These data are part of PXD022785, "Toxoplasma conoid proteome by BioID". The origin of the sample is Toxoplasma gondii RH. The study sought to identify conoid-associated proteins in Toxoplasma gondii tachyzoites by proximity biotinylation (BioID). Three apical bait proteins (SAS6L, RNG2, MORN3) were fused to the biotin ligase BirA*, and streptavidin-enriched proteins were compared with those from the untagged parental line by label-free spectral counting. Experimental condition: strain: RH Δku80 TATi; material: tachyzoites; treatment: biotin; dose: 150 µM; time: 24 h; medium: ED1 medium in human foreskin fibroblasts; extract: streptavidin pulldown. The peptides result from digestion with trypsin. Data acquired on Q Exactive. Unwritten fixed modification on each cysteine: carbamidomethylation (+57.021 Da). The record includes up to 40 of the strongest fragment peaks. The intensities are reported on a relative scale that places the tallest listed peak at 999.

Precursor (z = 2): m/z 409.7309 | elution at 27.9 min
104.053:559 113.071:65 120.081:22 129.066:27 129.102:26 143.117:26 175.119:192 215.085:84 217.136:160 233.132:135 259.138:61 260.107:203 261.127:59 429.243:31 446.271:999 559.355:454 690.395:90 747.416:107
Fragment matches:
446.271: y4+
104.053: imm. M
559.355: y5+
260.107: b3+
175.119: y1+
747.416: y7+
690.395: y6+
259.138: y2-NH3+
429.243: y4-NH3+
129.066: b2+
Candidate peptides:
1) AGMIGLTR	secure
Mods: none; Calculated monoisotopic mass: 817.4480 Da; Precursor mass error: -0.9 ppm; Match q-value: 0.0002; Source protein: 3-oxoacyl-[acyl-carrier-protein] reductase (BN1205_006670, B6KU18); Neutral mass: 817.447 Da